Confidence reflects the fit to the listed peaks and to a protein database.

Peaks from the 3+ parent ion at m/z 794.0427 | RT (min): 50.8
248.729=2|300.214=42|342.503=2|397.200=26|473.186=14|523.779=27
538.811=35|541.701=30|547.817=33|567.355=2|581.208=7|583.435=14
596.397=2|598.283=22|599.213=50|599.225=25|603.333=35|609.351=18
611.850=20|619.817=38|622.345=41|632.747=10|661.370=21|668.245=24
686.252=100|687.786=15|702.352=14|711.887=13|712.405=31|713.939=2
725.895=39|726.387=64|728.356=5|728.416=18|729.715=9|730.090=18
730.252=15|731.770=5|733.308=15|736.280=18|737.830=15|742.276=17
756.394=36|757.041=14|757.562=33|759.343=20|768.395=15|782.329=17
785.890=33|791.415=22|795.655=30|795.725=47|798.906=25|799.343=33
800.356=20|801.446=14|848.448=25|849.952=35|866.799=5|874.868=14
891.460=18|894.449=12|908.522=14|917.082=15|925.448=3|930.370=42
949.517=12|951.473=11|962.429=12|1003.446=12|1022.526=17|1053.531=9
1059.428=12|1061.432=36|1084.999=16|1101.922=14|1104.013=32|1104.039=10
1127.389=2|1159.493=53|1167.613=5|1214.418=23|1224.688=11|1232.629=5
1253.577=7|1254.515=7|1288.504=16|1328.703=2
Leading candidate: VLSKPPEGVVSEVEMLSS[Phospho]QER
Confidence: 0.85
Modified residues: phosphorylation on S18
Chemical formula: C98H167N26O38PS
Mass error: -13.9 ppm
Share of listed intensity explained: 26%
Bonds covered: 7 of 20
Protein: A-kinase anchor protein 12 (AKAP12, Q02952)
Neutral mass: 2379.106 Da
Order not shown by the fragments: V1-V10, S11-E12, S18-R21
Interpreted peaks: y4 599.213, y5 +S 686.252, y6 +L 799.343, y7 +M 930.370, y8 +E 1059.428, y11^2 +SEV 687.786, b12^2 611.850, b13^2 +V 661.370, b14^2 +E 725.895, b15^2 +M 791.415, b17^2 +LS 891.460, y4-H2O 581.208, y5-H2O 668.245, b11-NH3^2 538.811, b12-NH3^2 603.333

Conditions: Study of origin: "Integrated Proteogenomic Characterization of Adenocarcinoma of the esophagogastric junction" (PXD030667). The sample was sourced from Homo sapiens. Proteins were digested with trypsin. What were the spectra measured on? autoflex.